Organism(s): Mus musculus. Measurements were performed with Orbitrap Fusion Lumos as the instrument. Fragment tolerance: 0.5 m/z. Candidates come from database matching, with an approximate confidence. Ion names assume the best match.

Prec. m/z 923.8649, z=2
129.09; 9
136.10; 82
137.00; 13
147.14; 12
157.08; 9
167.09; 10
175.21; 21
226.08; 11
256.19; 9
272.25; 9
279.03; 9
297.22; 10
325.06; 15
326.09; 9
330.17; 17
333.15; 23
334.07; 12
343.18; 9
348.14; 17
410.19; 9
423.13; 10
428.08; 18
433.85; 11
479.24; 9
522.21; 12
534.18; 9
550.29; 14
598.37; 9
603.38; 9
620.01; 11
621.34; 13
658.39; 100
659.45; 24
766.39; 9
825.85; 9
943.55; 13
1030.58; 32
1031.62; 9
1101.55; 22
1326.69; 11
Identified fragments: none made
Peptide call: no peptide assigned